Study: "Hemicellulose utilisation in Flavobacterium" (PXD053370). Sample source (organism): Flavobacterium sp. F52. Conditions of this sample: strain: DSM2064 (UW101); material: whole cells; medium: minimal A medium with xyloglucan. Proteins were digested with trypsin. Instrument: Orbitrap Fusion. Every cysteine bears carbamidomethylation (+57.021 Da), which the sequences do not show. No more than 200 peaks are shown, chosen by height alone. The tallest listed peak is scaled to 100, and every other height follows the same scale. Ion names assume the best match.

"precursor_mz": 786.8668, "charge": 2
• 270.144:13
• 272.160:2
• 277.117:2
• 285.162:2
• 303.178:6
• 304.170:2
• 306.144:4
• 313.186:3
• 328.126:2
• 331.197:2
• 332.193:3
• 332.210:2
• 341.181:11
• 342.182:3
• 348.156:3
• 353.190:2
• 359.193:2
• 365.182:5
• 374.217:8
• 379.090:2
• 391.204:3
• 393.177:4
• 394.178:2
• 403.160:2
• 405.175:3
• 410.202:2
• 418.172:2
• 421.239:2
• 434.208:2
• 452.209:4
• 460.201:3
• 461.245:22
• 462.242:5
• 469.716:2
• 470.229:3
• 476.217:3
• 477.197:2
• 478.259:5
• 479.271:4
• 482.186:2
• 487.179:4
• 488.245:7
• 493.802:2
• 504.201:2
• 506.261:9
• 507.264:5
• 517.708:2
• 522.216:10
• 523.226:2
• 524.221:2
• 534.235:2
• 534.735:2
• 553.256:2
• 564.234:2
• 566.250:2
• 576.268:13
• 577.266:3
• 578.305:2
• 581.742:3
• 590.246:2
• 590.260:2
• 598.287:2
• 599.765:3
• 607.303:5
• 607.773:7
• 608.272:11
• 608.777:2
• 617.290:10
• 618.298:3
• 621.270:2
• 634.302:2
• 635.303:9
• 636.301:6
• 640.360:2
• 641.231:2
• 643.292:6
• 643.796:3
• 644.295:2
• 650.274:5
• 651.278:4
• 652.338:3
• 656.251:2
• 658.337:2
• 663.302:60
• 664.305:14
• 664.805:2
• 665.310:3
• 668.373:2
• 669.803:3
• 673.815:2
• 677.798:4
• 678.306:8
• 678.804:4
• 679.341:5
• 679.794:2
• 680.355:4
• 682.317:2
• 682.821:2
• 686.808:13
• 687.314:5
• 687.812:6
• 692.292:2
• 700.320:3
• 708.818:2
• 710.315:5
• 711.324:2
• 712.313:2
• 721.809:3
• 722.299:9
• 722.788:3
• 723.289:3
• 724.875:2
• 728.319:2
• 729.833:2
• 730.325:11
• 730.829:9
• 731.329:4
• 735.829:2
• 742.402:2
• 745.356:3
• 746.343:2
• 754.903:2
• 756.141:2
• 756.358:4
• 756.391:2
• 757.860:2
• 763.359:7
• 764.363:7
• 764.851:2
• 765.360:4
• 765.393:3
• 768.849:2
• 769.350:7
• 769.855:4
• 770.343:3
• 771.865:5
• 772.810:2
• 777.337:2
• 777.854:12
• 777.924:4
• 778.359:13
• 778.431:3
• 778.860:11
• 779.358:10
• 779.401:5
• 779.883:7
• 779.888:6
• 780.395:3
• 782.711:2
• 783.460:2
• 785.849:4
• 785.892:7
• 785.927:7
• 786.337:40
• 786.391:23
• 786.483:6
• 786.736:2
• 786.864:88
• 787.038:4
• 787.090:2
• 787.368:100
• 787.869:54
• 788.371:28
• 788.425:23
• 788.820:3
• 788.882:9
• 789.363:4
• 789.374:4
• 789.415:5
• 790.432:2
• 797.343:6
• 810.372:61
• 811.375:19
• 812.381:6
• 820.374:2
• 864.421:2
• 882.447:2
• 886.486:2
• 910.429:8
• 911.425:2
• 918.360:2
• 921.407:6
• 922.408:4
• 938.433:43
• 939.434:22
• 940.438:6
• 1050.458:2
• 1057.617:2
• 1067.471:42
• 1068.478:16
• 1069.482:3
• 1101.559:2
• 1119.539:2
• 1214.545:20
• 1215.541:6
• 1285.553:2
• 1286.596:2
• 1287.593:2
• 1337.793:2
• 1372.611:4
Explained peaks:
mz,ion
270.144,b3-H2O
277.117,int FE
303.178,y2
306.144,int SAF
331.197,a4
341.181,b4-H2O
342.182,b4-H2O M+1
348.156,int AFE
359.193,b4
374.217,y3
393.177,int SSAF
394.178,int SSAF M+1
405.175,int FEQ
461.245,y4
469.716,y8++
488.245,b5-H2O
506.261,b5
507.264,b5 M+1
534.235,y9++
534.735,y9++ M+1
576.268,y5
607.303,a6
607.773,y10++
617.290,b6-H2O
618.298,b6-H2O M+1
635.303,b6
636.301,b6 M+1
643.292,y11++
643.796,y11++ M+1
644.295,y11++ M+2
663.302,y6
664.305,y6 M+1
665.310,y6 M+2
677.798,y12-H2O++
686.808,y12++
687.314,y12++ M+1
687.812,y12++ M+2
721.809,y13-NH3++
730.325,y13++
730.829,y13++ M+1
731.329,y13++ M+2
745.356,b7-H2O
746.343,b7-NH3
763.359,b7
777.854,precursor-H2O++
778.359,precursor-NH3++
778.860,precursor-NH3++ M+1
779.358,precursor-NH3++ M+2
786.864,precursor++
787.368,precursor++ M+1
787.869,precursor++ M+2
788.371,precursor++ M+3
810.372,y7
811.375,y7 M+1
812.381,y7 M+2
910.429,b8
911.425,b8 M+1
921.407,y8-NH3
922.408,y8-NH3 M+1
938.433,y8
939.434,y8 M+1
940.438,y8 M+2
1050.458,y9-NH3
1067.471,y9
1068.478,y9 M+1
1069.482,y9 M+2
1214.545,y10
1215.541,y10 M+1
1372.611,y12
Potential peptides:
- ISSAFEQFSDSAQR	high, 99%
Mods: none | Molecular formula: C67H101N19O25 | Calculated mass: 1571.7216 Da | Mass error: -1.6 ppm | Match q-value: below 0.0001 | Stretches of unproven order: Q13-R14